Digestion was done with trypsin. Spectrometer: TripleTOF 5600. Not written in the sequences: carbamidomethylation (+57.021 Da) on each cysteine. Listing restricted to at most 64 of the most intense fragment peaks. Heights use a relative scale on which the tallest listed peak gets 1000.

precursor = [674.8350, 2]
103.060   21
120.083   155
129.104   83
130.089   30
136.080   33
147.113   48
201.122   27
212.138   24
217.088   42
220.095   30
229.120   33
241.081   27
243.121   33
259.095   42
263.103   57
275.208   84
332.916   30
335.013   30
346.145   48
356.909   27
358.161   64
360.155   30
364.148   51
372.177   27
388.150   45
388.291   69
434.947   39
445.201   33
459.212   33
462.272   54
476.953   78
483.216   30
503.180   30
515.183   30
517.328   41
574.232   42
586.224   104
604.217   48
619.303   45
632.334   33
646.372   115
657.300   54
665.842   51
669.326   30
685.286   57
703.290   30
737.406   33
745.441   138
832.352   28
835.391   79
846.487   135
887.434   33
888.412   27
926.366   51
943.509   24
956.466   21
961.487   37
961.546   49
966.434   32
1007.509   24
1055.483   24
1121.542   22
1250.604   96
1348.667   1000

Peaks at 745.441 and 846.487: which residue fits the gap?
The residue mass of threonine (T) is 101.048, which matches the gap of 101.046.

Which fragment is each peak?
147.113: y1, 275.208: y2, 388.291: y3, 517.328: y4, 646.372: y5, 745.441: y6, 846.487: y7, 241.081: b2, 388.150: b3, 503.180: b4, 604.217: b5, 703.290: b6, 832.352: b7, 129.104: y1-H2O, 130.089: y1-NH3, 943.509: y8-H2O, 586.224: b5-H2O, 685.286: b6-H2O, 360.155: a3, 665.842: prec-H2O(2+), 1348.667: prec, 358.161: internal VEE, 364.148: internal FDT, 372.177: internal EEI, 120.083: F immonium

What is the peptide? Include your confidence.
{"(pyro)-QEFDTVEEIKK": 0.99}

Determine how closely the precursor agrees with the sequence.
Since the calculated m/z is 674.8352, the error works out to -0.3 ppm.

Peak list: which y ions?
y1, y2, y3, y4, y5, y6 and y7.